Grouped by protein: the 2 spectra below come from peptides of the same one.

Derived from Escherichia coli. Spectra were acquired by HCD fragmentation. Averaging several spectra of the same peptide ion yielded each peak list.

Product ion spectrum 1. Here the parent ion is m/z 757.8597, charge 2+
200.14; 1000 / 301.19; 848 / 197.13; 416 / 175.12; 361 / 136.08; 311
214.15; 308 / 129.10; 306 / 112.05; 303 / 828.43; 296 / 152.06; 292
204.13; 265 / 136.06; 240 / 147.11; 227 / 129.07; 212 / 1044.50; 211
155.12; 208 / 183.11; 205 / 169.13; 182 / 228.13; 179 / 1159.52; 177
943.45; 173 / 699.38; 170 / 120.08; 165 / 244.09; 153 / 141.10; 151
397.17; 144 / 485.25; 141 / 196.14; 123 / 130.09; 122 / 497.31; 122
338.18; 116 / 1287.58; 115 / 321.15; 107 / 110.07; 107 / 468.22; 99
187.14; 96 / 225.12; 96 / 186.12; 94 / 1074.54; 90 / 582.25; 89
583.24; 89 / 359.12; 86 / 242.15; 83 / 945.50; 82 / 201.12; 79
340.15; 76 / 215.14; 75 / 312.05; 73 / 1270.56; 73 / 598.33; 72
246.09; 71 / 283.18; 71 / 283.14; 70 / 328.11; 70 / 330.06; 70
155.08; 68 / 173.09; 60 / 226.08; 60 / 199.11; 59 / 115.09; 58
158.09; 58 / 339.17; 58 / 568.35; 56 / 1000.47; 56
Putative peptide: NIQDTN[Deamidated]ETLFYR
Reliability: 0.99
Peaks accounted for: 175.12 y1; 338.18 y2; 485.25 y3; 598.33 y4; 699.38 y5; 828.43 y6; 943.45 y7; 1044.50 y8; 1159.52 y9; 1287.58 y10; 228.13 b2; 158.09 y1-NH3; 321.15 y2-NH3; 1270.56 y10-NH3; 339.17 b3-NH3; 200.14 a2; 120.08 imm. F; 136.08 imm. Y

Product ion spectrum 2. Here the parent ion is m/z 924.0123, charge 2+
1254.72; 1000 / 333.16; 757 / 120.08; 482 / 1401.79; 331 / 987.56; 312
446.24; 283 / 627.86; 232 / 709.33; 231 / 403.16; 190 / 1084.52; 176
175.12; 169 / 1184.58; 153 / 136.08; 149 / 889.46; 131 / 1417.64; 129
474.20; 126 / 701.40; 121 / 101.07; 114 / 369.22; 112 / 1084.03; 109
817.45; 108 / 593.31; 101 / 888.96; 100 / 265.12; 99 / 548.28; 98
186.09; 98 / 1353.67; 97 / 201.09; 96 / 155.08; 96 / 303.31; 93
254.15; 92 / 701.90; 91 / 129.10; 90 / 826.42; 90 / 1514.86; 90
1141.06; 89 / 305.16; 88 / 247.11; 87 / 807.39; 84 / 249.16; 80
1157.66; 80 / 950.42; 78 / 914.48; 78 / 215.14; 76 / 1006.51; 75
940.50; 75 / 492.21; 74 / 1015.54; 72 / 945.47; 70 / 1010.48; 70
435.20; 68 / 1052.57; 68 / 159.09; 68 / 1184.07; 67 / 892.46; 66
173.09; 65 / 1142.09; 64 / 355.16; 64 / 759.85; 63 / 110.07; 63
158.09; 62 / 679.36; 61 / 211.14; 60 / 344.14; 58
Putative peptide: NAFIFPGIGLGVIASGASR
Reliability: 0.99
Peaks accounted for: 175.12 y1; 548.28 y6; 817.45 y9; 987.56 y11; 1157.66 y13; 1254.72 y14; 627.86 y14²⁺; 1401.79 y15; 186.09 b2; 333.16 b3; 446.24 b4; 593.31 b5; 158.09 a2; 305.16 a3; 155.08 internal PG; 120.08 imm. F

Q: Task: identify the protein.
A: NAD-dependent malic enzyme (maeA, P26616).

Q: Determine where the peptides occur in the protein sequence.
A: NIQDTNETLFYR (79-90), NAFIFPGIGLGVIASGASR (463-481).

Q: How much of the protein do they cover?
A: 5% coverage, from 31 of 565 residues.